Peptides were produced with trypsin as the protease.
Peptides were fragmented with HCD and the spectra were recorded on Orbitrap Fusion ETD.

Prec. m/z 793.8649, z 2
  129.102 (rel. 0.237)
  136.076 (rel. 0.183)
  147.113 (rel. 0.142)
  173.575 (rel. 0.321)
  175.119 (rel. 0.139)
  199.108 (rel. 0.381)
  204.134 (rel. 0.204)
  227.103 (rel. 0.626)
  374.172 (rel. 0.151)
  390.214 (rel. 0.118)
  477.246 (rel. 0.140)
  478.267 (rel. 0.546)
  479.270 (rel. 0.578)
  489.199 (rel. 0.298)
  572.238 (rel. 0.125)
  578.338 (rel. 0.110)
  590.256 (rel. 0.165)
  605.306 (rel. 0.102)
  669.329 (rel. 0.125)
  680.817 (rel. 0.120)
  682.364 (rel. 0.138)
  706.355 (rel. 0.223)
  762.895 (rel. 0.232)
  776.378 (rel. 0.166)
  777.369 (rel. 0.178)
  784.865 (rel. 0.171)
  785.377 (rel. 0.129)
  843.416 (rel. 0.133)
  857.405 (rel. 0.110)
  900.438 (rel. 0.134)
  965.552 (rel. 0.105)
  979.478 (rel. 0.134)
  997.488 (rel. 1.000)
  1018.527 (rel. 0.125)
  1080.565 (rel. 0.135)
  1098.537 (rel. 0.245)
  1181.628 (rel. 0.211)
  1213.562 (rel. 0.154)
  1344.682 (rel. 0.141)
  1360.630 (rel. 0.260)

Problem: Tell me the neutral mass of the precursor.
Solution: 1585.715 Da; that is (m/z − 1.00728) times 2.

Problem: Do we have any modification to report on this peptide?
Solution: No.

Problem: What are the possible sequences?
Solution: PEFDTPGHTQSWGK
Match confidence: 0.99
Lower-ranked matches: none found

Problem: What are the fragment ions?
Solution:
y1-H2O: 129.102
y1: 147.113
a2: 199.108
y2: 204.134
b2: 227.103
b3: 374.172
y3: 390.214
y4: 477.246
b4: 489.199
b5-H2O: 572.238
y5: 605.306
y12^2+: 680.817
y6: 706.355
precursor-H2O^2+: 784.865
y7: 843.416
y8: 900.438
y9-H2O: 979.478
y9: 997.488
y10: 1098.537
y11: 1213.562
y12: 1360.630

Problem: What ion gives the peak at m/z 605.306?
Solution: The ion at m/z 605.306 is y5, corresponding to the last 5 residues (QSWGK), charge 1+.

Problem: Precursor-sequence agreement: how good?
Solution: By calculation the m/z is 793.8653, which means an error of -0.6 ppm.